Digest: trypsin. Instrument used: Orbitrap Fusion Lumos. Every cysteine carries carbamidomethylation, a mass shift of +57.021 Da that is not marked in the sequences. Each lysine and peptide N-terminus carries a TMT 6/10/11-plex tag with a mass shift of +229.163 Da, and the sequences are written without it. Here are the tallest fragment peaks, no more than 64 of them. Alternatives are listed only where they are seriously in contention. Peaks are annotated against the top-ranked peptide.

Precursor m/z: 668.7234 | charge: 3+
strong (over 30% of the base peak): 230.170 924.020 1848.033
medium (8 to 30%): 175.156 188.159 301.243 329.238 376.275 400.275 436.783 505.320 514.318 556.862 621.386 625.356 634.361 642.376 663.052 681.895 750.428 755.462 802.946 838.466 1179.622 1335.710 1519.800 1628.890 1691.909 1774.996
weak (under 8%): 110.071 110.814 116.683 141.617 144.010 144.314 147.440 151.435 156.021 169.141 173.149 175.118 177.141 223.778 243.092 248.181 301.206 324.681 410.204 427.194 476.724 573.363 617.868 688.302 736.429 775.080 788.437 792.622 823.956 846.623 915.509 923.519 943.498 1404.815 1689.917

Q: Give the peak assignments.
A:
376.275	y(1)
505.320	y(2)
634.361	y(3)
625.356	y(6)++
681.895	y(7)++
802.946	y(9)++
838.466	y(10)++
329.238	b(1)
400.275	b(2)
514.318	b(3)
642.376	b(4)
755.462	b(5)
556.862	b(6)++
621.386	b(7)++
750.428	b(9)++
1628.890	b(10)
301.243	a(1)
663.052	parent-NH3+++
230.170	whole tag

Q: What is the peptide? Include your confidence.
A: {"VANQIKEEEEK": "confident"}

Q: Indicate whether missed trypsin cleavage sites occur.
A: Uncut after K6; total 1.

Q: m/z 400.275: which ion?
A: The peak at m/z 400.275 comes from b(2), that is, the first 2 residues (VA), charge 1+.

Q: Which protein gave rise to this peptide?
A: SEC23-interacting protein (Sec23ip, Q6NZC7), residues 903 to 913.